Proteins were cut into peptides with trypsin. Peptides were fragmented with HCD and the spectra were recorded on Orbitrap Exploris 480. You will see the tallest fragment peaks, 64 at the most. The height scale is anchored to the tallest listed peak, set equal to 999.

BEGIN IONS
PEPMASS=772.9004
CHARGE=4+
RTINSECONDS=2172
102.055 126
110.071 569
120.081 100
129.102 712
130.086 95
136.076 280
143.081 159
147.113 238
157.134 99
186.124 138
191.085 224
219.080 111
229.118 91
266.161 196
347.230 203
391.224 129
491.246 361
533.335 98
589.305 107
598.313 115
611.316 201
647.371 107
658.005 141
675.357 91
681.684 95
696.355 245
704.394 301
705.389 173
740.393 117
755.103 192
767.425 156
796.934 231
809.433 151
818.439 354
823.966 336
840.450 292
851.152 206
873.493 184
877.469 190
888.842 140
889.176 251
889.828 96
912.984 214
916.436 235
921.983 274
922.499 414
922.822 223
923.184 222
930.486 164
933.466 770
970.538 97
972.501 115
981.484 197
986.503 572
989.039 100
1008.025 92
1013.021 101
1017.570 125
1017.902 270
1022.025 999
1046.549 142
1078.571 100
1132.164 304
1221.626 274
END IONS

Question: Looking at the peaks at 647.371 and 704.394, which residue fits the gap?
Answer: Spacing 57.023 -> glycine (G), residue mass 57.021.

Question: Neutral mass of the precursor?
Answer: Take the m/z, subtract 1.00728, multiply what remains by 4, and you get 3087.572 Da.

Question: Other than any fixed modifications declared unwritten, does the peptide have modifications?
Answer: No, nothing to report.

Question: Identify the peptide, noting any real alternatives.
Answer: SMANGLRELKHELLSYEAIDNGNSVTVK 0.99

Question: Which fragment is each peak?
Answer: y1+ at 147.113, y3+ at 347.230, y5+ at 533.335, y6+ at 647.371, y7+ at 704.394, y8+ at 818.439, y9+ at 933.466, y10+ at 1046.549, b2+ at 219.080, b9+ at 972.501, b13++ at 740.393, b14++ at 796.934, b15++ at 840.450, b16++ at 921.983, b17++ at 986.503, b17+++ at 658.005, b18++ at 1022.025, b18+++ at 681.684, b19++ at 1078.571, y1-H2O+ at 129.102, y1-NH3+ at 130.086, y9-NH3+ at 916.436, b16-H2O++ at 912.984, b18-H2O++ at 1013.021, a2+ at 191.085, int ID at 229.118, imm E at 102.055, imm H at 110.071, imm Y at 136.076
Further peaks fit a co-eluting peptide: HKAMDLIGDLTLCGKPILGHVIAIKPGHGPNTELTAK, charge 5, m/z 772.63; its peaks: b2+ at 266.161, b6+ at 696.355, b7+ at 809.433, y9+ at 930.486, b9+ at 981.484, y12+ at 1221.626